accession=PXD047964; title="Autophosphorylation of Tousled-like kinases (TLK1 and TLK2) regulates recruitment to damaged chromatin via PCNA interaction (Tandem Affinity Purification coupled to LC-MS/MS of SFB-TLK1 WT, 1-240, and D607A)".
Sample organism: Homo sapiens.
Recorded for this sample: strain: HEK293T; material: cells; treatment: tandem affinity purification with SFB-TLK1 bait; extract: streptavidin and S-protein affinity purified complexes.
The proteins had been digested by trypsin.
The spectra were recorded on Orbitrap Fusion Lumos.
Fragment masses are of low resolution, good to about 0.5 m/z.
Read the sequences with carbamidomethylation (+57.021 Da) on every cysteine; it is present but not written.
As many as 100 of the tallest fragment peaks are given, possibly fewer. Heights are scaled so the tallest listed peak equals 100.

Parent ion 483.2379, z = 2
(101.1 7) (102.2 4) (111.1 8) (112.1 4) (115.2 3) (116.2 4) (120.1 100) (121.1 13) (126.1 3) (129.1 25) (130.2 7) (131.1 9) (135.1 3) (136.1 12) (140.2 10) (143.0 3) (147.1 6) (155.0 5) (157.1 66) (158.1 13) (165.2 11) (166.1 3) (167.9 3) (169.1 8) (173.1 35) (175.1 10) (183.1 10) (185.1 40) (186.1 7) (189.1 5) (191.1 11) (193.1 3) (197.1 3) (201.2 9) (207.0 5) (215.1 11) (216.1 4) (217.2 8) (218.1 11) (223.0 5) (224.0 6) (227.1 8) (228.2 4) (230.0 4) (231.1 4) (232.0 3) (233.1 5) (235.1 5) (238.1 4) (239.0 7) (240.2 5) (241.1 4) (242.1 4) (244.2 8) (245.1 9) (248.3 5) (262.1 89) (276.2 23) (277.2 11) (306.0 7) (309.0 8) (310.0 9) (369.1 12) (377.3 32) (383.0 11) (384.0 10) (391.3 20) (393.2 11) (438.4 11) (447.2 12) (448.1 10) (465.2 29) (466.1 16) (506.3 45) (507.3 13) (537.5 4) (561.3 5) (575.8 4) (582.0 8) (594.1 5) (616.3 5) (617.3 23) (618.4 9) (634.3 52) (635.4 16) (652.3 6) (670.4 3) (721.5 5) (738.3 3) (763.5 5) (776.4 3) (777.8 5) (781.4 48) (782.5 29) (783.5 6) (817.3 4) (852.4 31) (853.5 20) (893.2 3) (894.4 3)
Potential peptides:
- LAFQEDSR	confident, 99%
Modifications: none | Elemental formula: C41H64N12O15 | Monoisotopic mass: 964.4614 Da | Backbone bonds with an ion: 7 of 7
What each peak is:
120.1: imm. F
262.1: y2
157.1: a2 or y1-H2O
634.3: y5
781.4: y6
506.3: y4
185.1: b2
377.3: y3
852.4: y7
782.5: y6 M+1
853.5: y7 M+1
391.3: y6++
635.4: y5 M+1
507.3: y4 M+1
175.1: y1
245.1: y2-NH3
244.2: y2-H2O
616.3: y5-H2O
561.3: a5